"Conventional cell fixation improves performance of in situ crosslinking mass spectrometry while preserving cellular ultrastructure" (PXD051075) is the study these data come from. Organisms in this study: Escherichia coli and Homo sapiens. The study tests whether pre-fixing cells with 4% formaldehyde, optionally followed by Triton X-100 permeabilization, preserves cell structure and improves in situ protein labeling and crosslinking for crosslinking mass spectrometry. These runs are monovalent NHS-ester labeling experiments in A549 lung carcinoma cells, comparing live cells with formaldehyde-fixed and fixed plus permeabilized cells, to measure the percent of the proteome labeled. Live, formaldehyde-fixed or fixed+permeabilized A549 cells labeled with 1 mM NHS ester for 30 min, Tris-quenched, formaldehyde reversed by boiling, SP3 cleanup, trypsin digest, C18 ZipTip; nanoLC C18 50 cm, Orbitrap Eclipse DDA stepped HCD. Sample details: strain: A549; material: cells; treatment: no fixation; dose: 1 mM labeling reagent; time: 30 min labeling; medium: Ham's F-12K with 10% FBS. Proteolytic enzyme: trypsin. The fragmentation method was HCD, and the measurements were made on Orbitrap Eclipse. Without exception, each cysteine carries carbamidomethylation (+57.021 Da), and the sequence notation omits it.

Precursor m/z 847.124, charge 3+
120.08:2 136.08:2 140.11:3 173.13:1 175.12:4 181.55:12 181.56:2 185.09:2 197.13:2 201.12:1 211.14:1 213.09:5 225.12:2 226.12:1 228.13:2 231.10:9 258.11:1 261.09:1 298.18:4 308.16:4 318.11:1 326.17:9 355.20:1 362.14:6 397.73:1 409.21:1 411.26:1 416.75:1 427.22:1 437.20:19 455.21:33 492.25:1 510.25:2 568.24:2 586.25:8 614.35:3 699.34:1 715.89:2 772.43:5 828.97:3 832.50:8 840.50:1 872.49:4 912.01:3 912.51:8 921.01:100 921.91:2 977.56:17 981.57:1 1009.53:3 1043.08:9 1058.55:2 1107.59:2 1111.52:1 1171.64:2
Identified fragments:
mz,ion
175.12,y1+ +R
832.50,y7+
416.75,y7++
715.89,y13++
772.43,y14++ +L
828.97,y15++ +I
872.49,y16++ +S
921.01,y17++ +P
977.56,y18++ +L
1043.08,y19++ +M
1107.59,y20++ +E
225.12,b2+ +[Gln->pyro-Glu]-QL
326.17,b3+ +T
455.21,b4+ +E
586.25,b5+ +M
699.34,b6+ +L
1058.55,y10-NH3+
1171.64,y11-NH3+
912.01,y17-H2O++
912.51,y17-NH3++
308.16,b3-H2O+
437.20,b4-H2O+
568.24,b5-H2O+
197.13,a2+
298.18,a3+
427.22,a4+
173.13,internal SI-CO
185.09,internal PS
201.12,internal SI
211.14,internal LP
213.09,internal TE-H2O
228.13,internal LN
231.10,internal TE
261.09,internal EM
362.14,internal TEM
411.26,internal LPSI
Match: [Gln->pyro-Glu]-QLTEMLPSILNQLGADSLTSLRR (almost certain)
Formula: C109H187N31O36S; Calculated monoisotopic mass: 2538.3476 Da; Bond coverage: 11 of 22; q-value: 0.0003; Protein: Transcription factor BTF3 (BTF3, P20290); Species: Homo sapiens; Observed mass: 2538.350 Da; Stretches of unproven order: Q1-L2, N11-D16, S17-R22